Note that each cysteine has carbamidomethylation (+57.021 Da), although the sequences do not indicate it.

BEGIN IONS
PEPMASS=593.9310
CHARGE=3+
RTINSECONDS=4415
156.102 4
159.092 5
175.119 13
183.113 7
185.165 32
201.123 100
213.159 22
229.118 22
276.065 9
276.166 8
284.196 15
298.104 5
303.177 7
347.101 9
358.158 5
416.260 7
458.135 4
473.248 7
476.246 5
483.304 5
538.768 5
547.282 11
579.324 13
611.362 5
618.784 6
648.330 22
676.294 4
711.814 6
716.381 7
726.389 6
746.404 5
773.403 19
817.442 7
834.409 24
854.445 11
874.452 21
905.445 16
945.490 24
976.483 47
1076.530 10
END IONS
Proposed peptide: DLEADCMATGHYIQR
Match probability: 99%
Elemental formula: C73H114N22O26S2
Monoisotopic mass: 1778.7716 Da
Error: -0.2 ppm
Share of listed intensity explained: 52%
Backbone bonds with an ion: 13 of 14
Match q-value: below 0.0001
From protein: tRNA-specific 2-thiouridylase MnmA (mnmA, Q5LST9)
Location: 129-143
Species: Ruegeria pomeroyi
Explained peaks: {"y1": 175.119, "y2": 303.177, "y3": 416.260, "y4": 579.324, "y5": 716.381, "y6": 773.403, "y7": 874.452, "y8": 945.490, "y8++": 473.248, "y9": 1076.530, "y9++": 538.768, "y10++": 618.784, "y11++": 676.294, "y12++": 711.814, "b2": 229.118, "b3": 358.158, "a2": 201.123, "int. DC": 276.065, "int. ADC": 347.101}
Apparently also in the isolation window: VIAAWTAAETR, charge 2, m/z 594.82; its peaks: b2 213.159, y2 276.166, b3 284.196, y4 476.246, y5 547.282, y6 648.330, y7 834.409, y8 905.445, y9 976.483

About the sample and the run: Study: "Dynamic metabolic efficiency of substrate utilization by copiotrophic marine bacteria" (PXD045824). The study's record names Alteromonas macleodii and Ruegeria pomeroyi DSS-3. The sample: strain: DSS-3; material: cells; medium: acetate. The proteins were cleaved with trypsin. For these measurements the instrument was Orbitrap Fusion.